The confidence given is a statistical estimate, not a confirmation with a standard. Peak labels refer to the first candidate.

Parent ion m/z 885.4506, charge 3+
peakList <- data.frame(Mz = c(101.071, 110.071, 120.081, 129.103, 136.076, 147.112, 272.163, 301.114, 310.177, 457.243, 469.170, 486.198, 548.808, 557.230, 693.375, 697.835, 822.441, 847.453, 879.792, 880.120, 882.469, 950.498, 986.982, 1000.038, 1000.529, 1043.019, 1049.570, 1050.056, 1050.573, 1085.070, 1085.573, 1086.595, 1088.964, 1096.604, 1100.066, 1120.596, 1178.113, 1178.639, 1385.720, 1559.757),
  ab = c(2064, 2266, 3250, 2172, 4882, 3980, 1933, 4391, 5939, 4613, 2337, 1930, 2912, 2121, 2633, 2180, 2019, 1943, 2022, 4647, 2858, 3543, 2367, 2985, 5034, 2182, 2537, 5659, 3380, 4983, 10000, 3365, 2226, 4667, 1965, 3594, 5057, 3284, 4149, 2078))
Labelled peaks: 101.071 [immonium Q], 110.071 [immonium H], 120.081 [immonium F], 129.103 [y1-H2O], 136.076 [immonium Y], 147.112 [y1], 301.114 [b3], 310.177 [y2], 457.243 [y3], 469.170 [b5-NH3], 486.198 [b5], 548.808 [y10^2], 557.230 [b6], 697.835 [b13-NH3^2], 879.792 [parent-NH3^3], 880.120 [parent-NH3^3 M+1], 950.498 [y16^2], 1000.038 [y17^2], 1043.019 [b20^2], 1049.570 [y18^2], 1085.070 [y19^2], 1085.573 [y19^2 M+1], 1096.604 [y10], 1120.596 [y20^2]
Interpretation: N[Deamidated]GQNAAVVHRFESFPAGSTLIFYK - 80%; else NGQN[Deamidated]AAVVHRFESFPAGSTLIFYK - 5%
Too few site-determining ions to place the modification firmly.

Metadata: Derived from Homo sapiens. The protease here was trypsin. For these spectra the fragmentation method was HCD.